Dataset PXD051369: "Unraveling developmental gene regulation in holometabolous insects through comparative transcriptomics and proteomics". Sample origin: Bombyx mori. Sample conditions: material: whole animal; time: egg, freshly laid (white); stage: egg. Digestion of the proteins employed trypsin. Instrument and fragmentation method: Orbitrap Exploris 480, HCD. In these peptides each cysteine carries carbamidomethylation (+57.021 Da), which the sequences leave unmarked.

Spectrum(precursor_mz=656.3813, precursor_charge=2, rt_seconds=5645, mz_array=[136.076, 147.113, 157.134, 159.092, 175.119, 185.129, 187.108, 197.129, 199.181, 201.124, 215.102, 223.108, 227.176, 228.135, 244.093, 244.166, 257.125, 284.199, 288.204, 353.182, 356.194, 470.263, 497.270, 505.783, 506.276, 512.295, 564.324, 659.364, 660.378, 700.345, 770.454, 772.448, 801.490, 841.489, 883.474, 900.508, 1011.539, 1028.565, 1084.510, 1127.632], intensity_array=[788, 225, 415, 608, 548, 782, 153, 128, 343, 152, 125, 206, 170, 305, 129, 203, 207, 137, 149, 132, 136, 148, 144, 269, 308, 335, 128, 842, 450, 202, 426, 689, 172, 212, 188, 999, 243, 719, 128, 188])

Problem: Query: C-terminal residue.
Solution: Arginine, written R.

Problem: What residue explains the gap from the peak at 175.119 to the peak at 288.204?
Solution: The observed gap, 113.085, agrees with the residue mass of leucine or isoleucine (L/I), 113.084.

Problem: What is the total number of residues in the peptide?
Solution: 11 amino acid residues.

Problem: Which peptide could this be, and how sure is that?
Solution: LAVQQIFSHLR - very strong, 99%

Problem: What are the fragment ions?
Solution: 900.508 [y7], 659.364 [y5], 185.129 [b2], 1028.565 [y8], 772.448 [y6], 175.119 [y1], 157.134 [a2], 512.295 [y4], 506.276 [y8-NH3 2+], 228.135 [internal-VQ], 505.783 [y8-H2O 2+], 1011.539 [y8-NH3], 257.125 [internal-QQ], 1127.632 [y9], 883.474 [y7-NH3], 288.204 [y2], 284.199 [b3], 356.194 [internal-VQQ], 564.324 [y9 2+]